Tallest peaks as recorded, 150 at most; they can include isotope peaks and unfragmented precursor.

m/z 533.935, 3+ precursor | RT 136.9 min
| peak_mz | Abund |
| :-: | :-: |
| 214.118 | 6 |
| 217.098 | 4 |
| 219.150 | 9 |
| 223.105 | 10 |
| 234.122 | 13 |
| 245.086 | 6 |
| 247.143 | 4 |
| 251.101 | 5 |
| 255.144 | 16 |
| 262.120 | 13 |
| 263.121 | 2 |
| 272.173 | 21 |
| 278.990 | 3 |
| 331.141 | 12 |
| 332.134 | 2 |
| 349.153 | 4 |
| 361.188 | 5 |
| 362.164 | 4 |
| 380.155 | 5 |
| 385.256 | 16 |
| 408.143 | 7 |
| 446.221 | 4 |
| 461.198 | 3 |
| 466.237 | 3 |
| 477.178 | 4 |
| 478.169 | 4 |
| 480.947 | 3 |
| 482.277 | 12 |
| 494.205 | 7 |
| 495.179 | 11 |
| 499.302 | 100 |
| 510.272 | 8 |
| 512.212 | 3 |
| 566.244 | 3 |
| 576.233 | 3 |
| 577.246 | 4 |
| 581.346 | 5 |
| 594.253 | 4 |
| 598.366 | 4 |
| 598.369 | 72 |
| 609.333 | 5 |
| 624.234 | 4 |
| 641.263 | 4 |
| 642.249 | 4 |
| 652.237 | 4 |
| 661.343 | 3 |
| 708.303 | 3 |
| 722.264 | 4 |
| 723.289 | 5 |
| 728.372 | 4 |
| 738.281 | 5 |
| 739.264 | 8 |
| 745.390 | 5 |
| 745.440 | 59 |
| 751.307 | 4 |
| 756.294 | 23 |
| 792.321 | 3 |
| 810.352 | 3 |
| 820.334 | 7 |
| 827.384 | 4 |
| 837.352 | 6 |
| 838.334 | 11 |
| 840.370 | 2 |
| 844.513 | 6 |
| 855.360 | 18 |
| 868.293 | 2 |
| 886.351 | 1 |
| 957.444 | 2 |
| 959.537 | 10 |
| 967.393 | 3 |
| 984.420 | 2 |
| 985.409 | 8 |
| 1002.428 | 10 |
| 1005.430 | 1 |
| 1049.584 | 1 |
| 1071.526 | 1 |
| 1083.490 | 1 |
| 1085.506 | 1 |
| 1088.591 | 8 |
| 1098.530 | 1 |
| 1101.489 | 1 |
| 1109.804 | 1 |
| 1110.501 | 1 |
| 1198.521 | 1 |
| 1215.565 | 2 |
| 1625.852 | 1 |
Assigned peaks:
ion	m/z
y2 +PR	272.173
y3 +I	385.256
y4 +N	499.302
y5 +V	598.366
y6 +F	745.440
y7 +V	844.513
y8 +D	959.537
y9 +E	1088.591
b2 +NF	262.120
b3 +S	349.153
b4 +Y	512.212
b5 +E	641.263
b6 +D	756.294
b7 +V	855.360
b8 +F	1002.428
b9 +V	1101.489
y2-NH3	255.144
y4-NH3	482.277
y5-NH3	581.346
b3-H2O	331.141
b4-H2O	494.205
b4-NH3	495.179
b5-NH3	624.234
b6-H2O	738.281
b6-NH3	739.264
b7-H2O	837.352
b7-NH3	838.334
b8-H2O	984.420
b8-NH3	985.409
b9-H2O	1083.490
b10-NH3	1198.521
a2	234.122
internal VF-CO	219.150
internal VF	247.143
internal FVN	361.188
internal YED	408.143
b2 M+1	263.121
Hits: {"NFSYEDVFVNIPR": "99%"}
Chemical formula: C74H106N18O22 | Monoisotopic mass: 1598.7729 Da | Cleavages seen: 10 of 12 | Precursor neutral mass: 1598.783 Da

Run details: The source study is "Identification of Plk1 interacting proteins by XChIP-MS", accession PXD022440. Sample: Xenopus laevis. Conditions of this sample: material: chromatin immunoprecipitate from sperm nuclei replicated in egg extract; extract: formaldehyde cross-linked chromatin immunoprecipitation, in-gel tryptic digest. Cleavage enzyme: trypsin. Acquisition was done on TripleTOF 4600.